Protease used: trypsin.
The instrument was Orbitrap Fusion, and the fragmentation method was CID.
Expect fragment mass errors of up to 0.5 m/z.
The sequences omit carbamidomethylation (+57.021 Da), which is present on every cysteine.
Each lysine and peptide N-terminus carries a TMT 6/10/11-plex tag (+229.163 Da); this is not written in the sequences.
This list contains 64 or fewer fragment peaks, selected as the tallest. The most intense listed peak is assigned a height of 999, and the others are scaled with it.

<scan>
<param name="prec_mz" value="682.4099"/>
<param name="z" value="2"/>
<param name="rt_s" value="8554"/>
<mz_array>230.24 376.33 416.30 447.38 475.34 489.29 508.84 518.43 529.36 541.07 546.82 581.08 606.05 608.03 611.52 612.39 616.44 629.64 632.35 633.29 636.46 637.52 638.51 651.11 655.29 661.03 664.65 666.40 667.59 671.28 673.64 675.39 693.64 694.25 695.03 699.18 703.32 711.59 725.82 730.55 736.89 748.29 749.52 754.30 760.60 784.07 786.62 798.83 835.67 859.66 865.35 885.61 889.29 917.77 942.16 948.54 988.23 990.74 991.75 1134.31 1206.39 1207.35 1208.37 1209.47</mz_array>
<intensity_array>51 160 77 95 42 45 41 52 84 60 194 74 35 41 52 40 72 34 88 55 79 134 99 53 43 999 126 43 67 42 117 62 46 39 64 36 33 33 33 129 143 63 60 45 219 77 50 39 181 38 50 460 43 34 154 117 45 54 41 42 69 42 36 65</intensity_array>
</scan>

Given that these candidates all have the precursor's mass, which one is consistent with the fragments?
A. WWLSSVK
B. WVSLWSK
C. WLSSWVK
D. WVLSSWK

WLSSWVK, labeled C. Per candidate, the matched b and y ions number 6 for A, 4 for B, 12 for C and 5 for D.

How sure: 99%
Ion assignments: 376.33 y1; 416.30 b1; 475.34 y2; 529.36 b2; 616.44 b3; 673.64 parent-18^2; 703.32 b4; 730.55 y4-18; 835.67 y5; 948.54 y6